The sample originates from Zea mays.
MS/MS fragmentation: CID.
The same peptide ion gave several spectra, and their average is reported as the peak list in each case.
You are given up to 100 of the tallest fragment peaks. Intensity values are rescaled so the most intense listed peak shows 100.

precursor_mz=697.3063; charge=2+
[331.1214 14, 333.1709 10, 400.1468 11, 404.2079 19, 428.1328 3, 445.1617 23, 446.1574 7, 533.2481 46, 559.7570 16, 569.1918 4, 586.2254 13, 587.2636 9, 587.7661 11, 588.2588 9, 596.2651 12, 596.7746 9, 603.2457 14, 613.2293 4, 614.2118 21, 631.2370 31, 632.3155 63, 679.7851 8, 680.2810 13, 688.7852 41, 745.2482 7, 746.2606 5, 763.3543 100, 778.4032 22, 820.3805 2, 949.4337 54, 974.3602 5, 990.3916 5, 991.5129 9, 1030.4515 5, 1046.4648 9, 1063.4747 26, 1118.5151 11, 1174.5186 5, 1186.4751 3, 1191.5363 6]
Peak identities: 333.17 y3 +GEK; 404.21 y4 +A; 533.25 y5 +E; 632.32 y6 +V; 763.35 y7 +M; 949.43 y8 +W; 1063.47 y9 +N; 1191.54 y10 +Q; 596.27 y10++; 331.12 b3 +SDQ; 445.16 b4 +N; 631.24 b5 +W; 990.39 b8 +MVE; 1174.52 y10-NH3; 587.26 y10-H2O++; 428.13 b4-NH3; 613.23 b5-H2O; 614.21 b5-NH3; 745.25 b6-NH3; 603.25 a5; 688.79 precursor-NH3++; 446.16 b4 13C; 587.77 y10-H2O++ 13C; 588.26 y10-H2O++ 13C2; 596.77 y10++ 13C; 746.26 b6-NH3 13C
Sequence: SDQNWMVEAGEK [99%]
Modified residues: none | Formula: C58H88N16O22S | Bond coverage: 8 of 11 | Order not shown by the fragments: S1-D2, G10-K12